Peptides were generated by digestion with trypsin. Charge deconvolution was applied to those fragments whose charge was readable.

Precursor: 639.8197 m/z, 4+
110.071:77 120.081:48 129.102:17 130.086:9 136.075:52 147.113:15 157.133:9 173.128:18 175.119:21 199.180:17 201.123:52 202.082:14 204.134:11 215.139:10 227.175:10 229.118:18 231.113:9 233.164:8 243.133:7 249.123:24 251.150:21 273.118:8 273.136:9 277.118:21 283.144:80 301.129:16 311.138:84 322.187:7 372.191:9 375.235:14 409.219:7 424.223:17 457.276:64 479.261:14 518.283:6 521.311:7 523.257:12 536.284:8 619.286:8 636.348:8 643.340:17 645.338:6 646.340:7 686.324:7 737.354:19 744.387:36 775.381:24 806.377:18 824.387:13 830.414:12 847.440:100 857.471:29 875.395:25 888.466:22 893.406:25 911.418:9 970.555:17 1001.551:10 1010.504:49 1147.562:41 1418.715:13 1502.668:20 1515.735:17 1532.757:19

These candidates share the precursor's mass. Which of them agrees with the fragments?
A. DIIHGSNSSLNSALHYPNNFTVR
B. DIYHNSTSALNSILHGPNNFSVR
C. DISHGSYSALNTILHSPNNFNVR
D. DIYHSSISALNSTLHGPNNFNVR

Candidate A. The number of matched b and y ions is 15 for A, 2 for B, 2 for C and 2 for D.

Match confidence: confident, 99%
Fragment ions: immonium H at 110.07 | immonium F at 120.08 | immonium Y at 136.08 | y1 at 175.12 | int II-CO at 199.18 | a2 at 201.12 | int SN at 202.08 | int II at 227.18 | b2 at 229.12 | int FT-H2O at 231.11 | int FT at 249.12 | int IH at 251.15 | int NSA at 273.12 | int HY-CO at 273.14 | int HY at 301.13 | int ALH at 322.19 | y3 at 375.24 | int SALH at 409.22 | y7²⁺ at 424.22 | b4 at 479.26 | b5 at 536.28 | y5 at 636.35 | b7 at 737.35 | b8-H2O at 806.38 | b8 at 824.39 | y7-NH3 at 830.41 | y7 at 847.44 | b9-H2O at 893.41 | b9 at 911.42 | y8 at 1010.50 | y9 at 1147.56 | y12 at 1418.72 | y13-NH3 at 1515.74 | y13 at 1532.76